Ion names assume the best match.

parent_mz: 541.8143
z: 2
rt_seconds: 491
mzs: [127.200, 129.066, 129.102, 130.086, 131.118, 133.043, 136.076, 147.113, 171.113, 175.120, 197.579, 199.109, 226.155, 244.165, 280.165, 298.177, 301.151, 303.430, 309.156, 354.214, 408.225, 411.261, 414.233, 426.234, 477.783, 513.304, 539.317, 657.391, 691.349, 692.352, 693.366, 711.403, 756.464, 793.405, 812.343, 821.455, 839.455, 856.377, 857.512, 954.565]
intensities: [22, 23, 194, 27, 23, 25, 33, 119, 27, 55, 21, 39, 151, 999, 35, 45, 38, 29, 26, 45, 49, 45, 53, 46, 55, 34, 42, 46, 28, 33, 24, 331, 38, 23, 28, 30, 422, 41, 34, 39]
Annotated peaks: y2 at 244.165, b9 at 839.455, y1-H2O at 129.102, y2-H2O at 226.155, y1 at 147.113, y9 2+ at 477.783, int. LKGD at 414.233, b5-H2O at 408.225, b5 at 426.234, y6 at 657.391, int. PTV at 298.177, int. PTVL at 411.261, b6 at 539.317, y9 at 954.565, int. PT at 199.109, int. KGD at 301.151, y7 at 756.464, int. PTV-H2O at 280.165, y8 at 857.512, y10 2+ at 513.304, b9-H2O at 821.455, int. PT-CO at 171.113, y1-NH3 at 130.086, b4-H2O at 309.156, b2 at 129.066
Rank 1: GAPTVLKGDPK
ID confidence: 0.99
Mods: none
Calculated monoisotopic mass: 1081.6132 Da
Precursor mass error: +0.8 ppm
Bonds covered: 8 of 10
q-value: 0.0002
Order taken from the database: K7-D9

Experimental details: The enzyme used for digestion was trypsin. Fragmentation by HCD.